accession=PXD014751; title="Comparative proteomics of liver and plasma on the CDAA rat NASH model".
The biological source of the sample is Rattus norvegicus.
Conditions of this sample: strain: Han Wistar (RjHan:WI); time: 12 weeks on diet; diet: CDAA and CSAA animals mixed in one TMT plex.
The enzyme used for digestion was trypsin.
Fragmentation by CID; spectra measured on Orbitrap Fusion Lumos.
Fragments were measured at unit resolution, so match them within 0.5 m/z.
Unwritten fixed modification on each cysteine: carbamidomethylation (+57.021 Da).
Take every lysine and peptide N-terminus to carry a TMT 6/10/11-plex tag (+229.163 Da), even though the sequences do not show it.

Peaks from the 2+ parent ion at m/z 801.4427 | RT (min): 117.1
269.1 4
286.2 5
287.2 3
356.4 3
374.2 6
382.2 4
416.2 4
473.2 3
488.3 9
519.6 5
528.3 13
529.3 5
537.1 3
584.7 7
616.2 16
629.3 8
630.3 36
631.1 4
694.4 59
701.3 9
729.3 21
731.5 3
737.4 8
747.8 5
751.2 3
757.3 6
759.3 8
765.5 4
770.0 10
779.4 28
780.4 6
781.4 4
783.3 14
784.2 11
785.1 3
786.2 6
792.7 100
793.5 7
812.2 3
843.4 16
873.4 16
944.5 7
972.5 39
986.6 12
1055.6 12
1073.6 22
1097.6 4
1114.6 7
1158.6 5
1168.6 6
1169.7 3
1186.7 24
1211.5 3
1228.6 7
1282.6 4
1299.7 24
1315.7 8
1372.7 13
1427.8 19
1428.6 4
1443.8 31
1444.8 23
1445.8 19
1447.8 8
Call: GSNQLNETLLQR, 0.99
Error: -1.7 ppm
Share of listed intensity explained: 57%
Bonds covered: 11 of 11
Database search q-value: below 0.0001
Residues whose order the peaks leave open: none
Ion assignments: b2 = 374.2; y3 = 416.2; b3 = 488.3; y4 = 529.3; b4 = 616.2; y5 = 630.3; a5 = 701.3; b5 = 729.3; y6 = 759.3; precursor-H2O(2+) = 792.7; b6 = 843.4; y7 = 873.4; a7 = 944.5; b7 = 972.5; y8 = 986.6; b8-H2O = 1055.6; b8 = 1073.6; y9-NH3 = 1097.6; y9 = 1114.6; a9 = 1158.6; b9-H2O = 1168.6; b9-H2O M+1 = 1169.7; b9 = 1186.7; y10 = 1228.6; b10-NH3 = 1282.6; b10 = 1299.7; y11 = 1315.7; b11 = 1427.8; b11 M+1 = 1428.6